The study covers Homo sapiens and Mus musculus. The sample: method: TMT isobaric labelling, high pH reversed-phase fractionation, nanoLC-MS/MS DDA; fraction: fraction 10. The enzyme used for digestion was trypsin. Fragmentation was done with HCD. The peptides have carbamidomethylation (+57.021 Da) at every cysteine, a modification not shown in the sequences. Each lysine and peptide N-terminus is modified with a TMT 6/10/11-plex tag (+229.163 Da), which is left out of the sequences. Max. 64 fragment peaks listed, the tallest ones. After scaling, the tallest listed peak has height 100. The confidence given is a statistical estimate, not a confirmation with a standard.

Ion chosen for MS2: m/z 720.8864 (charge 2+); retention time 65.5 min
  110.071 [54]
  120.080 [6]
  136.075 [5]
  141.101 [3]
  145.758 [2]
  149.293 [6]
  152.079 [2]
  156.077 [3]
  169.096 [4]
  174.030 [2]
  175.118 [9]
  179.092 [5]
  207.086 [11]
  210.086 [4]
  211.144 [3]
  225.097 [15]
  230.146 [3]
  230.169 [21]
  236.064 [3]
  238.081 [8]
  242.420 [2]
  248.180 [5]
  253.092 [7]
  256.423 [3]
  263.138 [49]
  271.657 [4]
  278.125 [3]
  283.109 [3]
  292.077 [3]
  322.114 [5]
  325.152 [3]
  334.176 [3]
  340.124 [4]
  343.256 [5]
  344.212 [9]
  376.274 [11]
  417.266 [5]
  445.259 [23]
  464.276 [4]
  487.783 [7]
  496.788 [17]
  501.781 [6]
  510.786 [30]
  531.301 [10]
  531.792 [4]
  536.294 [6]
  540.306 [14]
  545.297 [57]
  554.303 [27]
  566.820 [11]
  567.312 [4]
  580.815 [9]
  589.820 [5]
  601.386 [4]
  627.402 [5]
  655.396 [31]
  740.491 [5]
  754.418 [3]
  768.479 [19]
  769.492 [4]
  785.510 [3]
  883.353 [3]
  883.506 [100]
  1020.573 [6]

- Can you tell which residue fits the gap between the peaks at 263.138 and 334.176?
  Gap: 71.038 | Match: alanine (A) | Residue mass: 71.037

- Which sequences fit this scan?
  NTPLLDHSAPF
Assignment confidence: 99%

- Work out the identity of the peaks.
  immonium H at 110.071, immonium F at 120.080, AP-CO internal at 141.101, AP internal at 169.096, HS-H2O internal at 207.086, PL internal at 211.144, HS internal at 225.097, whole tag at 230.169, DH internal at 253.092, y2 at 263.138, DHS-H2O internal at 322.114, y3 at 334.176, DHS internal at 340.124, b1 at 344.212, a2 at 417.266, b2 at 445.259, b7-H2O^2 at 501.781, b7^2 at 510.786, b8-H2O^2 at 545.297, b8^2 at 554.303, b9-H2O^2 at 580.815, b9^2 at 589.820, a4 at 627.402, b4 at 655.396, b5 at 768.479, b6 at 883.506, b7 at 1020.573

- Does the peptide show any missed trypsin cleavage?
  No.

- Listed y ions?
  y2 and y3.